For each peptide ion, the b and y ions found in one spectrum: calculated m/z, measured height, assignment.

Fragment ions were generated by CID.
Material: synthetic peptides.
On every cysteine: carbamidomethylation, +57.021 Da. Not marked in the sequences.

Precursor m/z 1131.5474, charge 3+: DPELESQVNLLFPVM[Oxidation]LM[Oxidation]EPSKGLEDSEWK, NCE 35
- 333.192, 10 y2
- 342.130, 30 b3
- 455.214, 50 b4
- 549.267, 50 y4
- 584.256, 100 b5
- 638.314, 30 y11^2
- 664.294, 20 y5
- 671.288, 60 b6
- 702.836, 10 y12^2
- 776.353, 10 y13^2
- 799.347, 90 b7
- 832.895, 20 y14^2
- 898.415, 230 b8
- 906.420, 70 y7
- 955.947, 20 y16^2
- 963.442, 50 y8
- 1004.474, 1000 y17^2
- 1012.458, 60 b9
- 1078.008, 960 y18^2
- 1091.537, 30 y9
- 1134.550, 10 y19^2
- 1178.569, 10 y10
- 1191.092, 170 y20^2
- 1215.600, 50 b21^2
- 1238.626, 210 b11
- 1248.114, 680 y21^2
- 1275.622, 60 y11
- 1297.648, 400 y22^2
- 1300.653, 60 b23^2
- 1361.677, 150 y23^2
- 1365.174, 10 b24^2
- 1385.695, 210 b12
- 1404.664, 10 y12
- 1405.193, 540 y24^2
- 1422.688, 10 b25^2
- 1469.714, 330 y25^2
- 1526.256, 120 y26^2
- 1530.725, 20 b27^2
- 1551.700, 10 y13
- 1581.816, 10 b14
- 1590.778, 20 y27^2

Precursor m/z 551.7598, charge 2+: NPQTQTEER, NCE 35
- 175.119, 50 y1
- 212.103, 30 b2
- 304.162, 140 y2
- 340.162, 80 b3
- 433.204, 90 y3
- 441.209, 50 b4
- 446.212, 110 y7^2
- 494.738, 1000 y8^2
- 534.252, 850 y4
- 569.268, 30 b5
- 662.310, 170 y5
- 670.315, 30 b6
- 763.358, 310 y6
- 799.358, 50 b7
- 891.417, 90 y7
- 928.401, 60 b8

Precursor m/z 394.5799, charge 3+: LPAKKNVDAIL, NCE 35
- 132.102, 80 y1
- 376.245, 10 b7^2
- 469.277, 60 b9^2
- 525.819, 1000 b10^2
- 534.824, 40 y10^2

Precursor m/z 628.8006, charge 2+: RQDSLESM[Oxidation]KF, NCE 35
- 285.167, 43 b2
- 294.181, 217 y2
- 400.194, 435 b3
- 441.217, 87 y3
- 487.226, 87 b4
- 528.249, 348 y4
- 546.261, 174 b9^2
- 600.310, 304 b5
- 657.291, 87 y5
- 729.353, 957 b6
- 816.385, 304 b7
- 857.407, 217 y7
- 963.420, 1000 b8
- 1091.515, 43 b9

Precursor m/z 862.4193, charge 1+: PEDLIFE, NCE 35
- 295.129, 10 y2
- 342.130, 490 b3
- 408.213, 10 y3
- 455.214, 510 b4
- 521.297, 20 y4
- 568.298, 1000 b5
- 636.324, 40 y5
- 715.366, 720 b6
- 765.367, 10 y6

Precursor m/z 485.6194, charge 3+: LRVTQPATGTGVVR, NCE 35
- 175.119, 42 y1
- 185.134, 28 b3^2
- 187.132, 42 y3^2
- 215.642, 28 y4^2
- 235.658, 42 b4^2
- 266.166, 14 y5^2
- 270.192, 28 b2
- 274.187, 56 y2
- 294.677, 28 y6^2
- 299.687, 153 b5^2
- 345.201, 111 y7^2
- 348.214, 292 b6^2
- 369.261, 167 b3
- 373.256, 56 y3
- 380.719, 28 y8^2
- 383.732, 1000 b7^2
- 429.246, 514 y9^2
- 430.277, 278 y4
- 434.256, 514 b8^2
- 462.767, 139 b9^2
- 470.309, 153 b4
- 513.291, 264 b10^2
- 531.325, 181 y5
- 541.801, 69 b11^2
- 543.799, 56 y11^2
- 588.346, 333 y6
- 591.336, 69 b12^2
- 598.367, 875 b5
- 640.870, 56 b13^2
- 671.383, 472 y13^2
- 689.394, 514 y7
- 695.420, 181 b6
- 760.431, 83 y8
- 766.457, 125 b7
- 857.484, 42 y9
- 867.505, 14 b8

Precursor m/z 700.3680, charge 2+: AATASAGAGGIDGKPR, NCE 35
- 244.129, 30 b3
- 272.172, 210 y2
- 315.166, 20 b4
- 400.267, 40 y3
- 402.198, 30 b5
- 457.288, 580 y4
- 464.254, 40 y10^2
- 473.235, 30 b6
- 499.773, 80 y11^2
- 530.257, 40 b7
- 543.289, 210 y12^2
- 572.315, 200 y5
- 578.807, 210 y13^2
- 601.294, 70 b8
- 613.312, 10 b15^2
- 629.331, 450 y14^2
- 658.315, 30 b9
- 664.849, 70 y15^2
- 685.399, 70 y6
- 715.337, 30 b10
- 742.421, 240 y7
- 799.442, 790 y8
- 828.421, 60 b11
- 870.479, 260 y9
- 927.501, 1000 y10
- 943.448, 190 b12
- 998.538, 350 y11
- 1000.469, 30 b13
- 1085.570, 350 y12
- 1128.564, 120 b14
- 1156.607, 60 y13
- 1225.617, 10 b15
- 1257.655, 20 y14

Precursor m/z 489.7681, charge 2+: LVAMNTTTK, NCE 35
- 213.160, 300 b2
- 284.197, 50 b3
- 383.692, 30 y7^2
- 415.237, 20 b4
- 433.226, 20 y8^2
- 450.256, 20 y4
- 564.299, 70 y5
- 695.339, 110 y6
- 766.376, 1000 y7
- 865.445, 20 y8

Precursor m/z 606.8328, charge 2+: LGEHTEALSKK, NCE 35
- 275.208, 120 y2
- 362.240, 320 y3
- 437.214, 320 b4
- 457.259, 1000 y8^2
- 475.324, 160 y4
- 521.780, 320 y9^2
- 533.780, 240 b10^2
- 538.262, 200 b5
- 546.361, 440 y5
- 550.291, 920 y10^2
- 667.305, 280 b6
- 675.404, 400 y6
- 738.342, 280 b7
- 776.451, 1000 y7
- 851.426, 760 b8
- 913.510, 360 y8
- 938.458, 640 b9
- 1066.553, 640 b10

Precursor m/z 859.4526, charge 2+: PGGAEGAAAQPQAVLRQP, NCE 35
- 283.140, 20 b4
- 400.230, 80 y3
- 412.183, 70 b5
- 469.204, 30 b6
- 513.314, 170 y4
- 540.241, 50 b7
- 611.278, 110 b8
- 612.383, 110 y5
- 682.315, 130 b9
- 683.420, 120 y6
- 737.892, 170 b16^2
- 782.416, 30 y16^2
- 801.921, 650 b17^2
- 810.374, 510 b10
- 811.478, 300 y7
- 907.427, 20 b11
- 908.531, 1000 y8
- 1035.485, 50 b12
- 1036.590, 320 y9
- 1106.522, 50 b13
- 1107.627, 270 y10
- 1178.664, 190 y11
- 1205.591, 160 b14
- 1249.701, 50 y12
- 1306.723, 150 y13
- 1318.675, 70 b15
- 1435.765, 40 y14
- 1474.776, 30 b16
- 1563.824, 20 y16

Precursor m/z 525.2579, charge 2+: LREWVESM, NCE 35
- 150.058, 65 y1
- 237.090, 581 y2
- 270.192, 65 b2
- 342.695, 11 b5^2
- 366.133, 194 y3
- 399.235, 32 b3
- 407.216, 43 b6^2
- 450.732, 430 b7^2
- 465.201, 97 y4
- 468.716, 21 y7^2
- 585.314, 140 b4
- 651.281, 21 y5
- 684.383, 602 b5
- 780.323, 65 y6
- 813.425, 1000 b6
- 900.457, 376 b7